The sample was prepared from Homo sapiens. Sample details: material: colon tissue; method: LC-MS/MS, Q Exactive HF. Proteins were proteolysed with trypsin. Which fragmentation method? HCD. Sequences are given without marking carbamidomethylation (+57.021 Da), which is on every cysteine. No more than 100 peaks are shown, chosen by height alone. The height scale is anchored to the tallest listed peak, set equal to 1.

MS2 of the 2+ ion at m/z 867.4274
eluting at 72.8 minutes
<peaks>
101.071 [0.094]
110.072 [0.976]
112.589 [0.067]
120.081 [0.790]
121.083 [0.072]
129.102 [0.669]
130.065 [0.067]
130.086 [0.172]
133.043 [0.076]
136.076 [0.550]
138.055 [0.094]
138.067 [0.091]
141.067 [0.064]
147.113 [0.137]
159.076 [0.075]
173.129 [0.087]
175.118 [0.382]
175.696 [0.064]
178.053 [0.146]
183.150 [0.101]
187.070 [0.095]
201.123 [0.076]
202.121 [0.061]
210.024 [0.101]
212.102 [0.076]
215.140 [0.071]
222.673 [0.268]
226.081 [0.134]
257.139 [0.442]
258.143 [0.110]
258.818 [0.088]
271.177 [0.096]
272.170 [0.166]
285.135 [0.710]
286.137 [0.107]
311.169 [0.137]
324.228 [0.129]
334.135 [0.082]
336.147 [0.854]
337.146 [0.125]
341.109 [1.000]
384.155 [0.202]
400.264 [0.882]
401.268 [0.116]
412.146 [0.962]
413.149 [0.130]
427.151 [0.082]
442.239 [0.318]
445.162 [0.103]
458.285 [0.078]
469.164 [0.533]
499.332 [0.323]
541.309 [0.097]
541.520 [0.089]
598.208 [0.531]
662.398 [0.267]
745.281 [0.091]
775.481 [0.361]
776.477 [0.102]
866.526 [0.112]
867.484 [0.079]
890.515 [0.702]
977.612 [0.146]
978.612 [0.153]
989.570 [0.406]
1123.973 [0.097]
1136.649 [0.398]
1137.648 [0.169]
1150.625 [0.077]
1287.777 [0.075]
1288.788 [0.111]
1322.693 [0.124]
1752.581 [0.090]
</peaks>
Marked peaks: y1 +K = 147.113; y3 +PR = 400.264; y4 +V = 499.332; y5 +Y = 662.398; y6 +L = 775.481; y7 +D = 890.515; y8 +V = 989.570; y9 +F = 1136.649; y11 +GE = 1322.693; b2 +(pyro)-QN = 226.081; b3 +D = 341.109; b4 +A = 412.146; b5 +G = 469.164; b6 +E = 598.208; b7 +F = 745.281; y1-H2O = 129.102; y1-NH3 = 130.086; int(DA-CO) = 159.076; int(DA) = 187.070; imm(Q) = 101.071; imm(F) = 120.081; imm(Y) = 136.076; imm(F) M+1 = 121.083; y3 M+1 = 401.268; b4 M+1 = 413.149; y9 M+1 = 1137.648
Best match: (pyro)-QNDAGEFVDLYVPRK [99%]
PTMs: cyclisation to pyroglutamate on the N-terminus; Molecular formula: C78H116N20O25; Calculated monoisotopic mass: 1732.8420 Da; Bond coverage: 12 of 14; Protein match: Small ribosomal subunit protein eS21 (RPS21, P63220); Residues: 2-16; Species: Homo sapiens; Residues whose order the peaks leave open: Q1-N2, P13-R14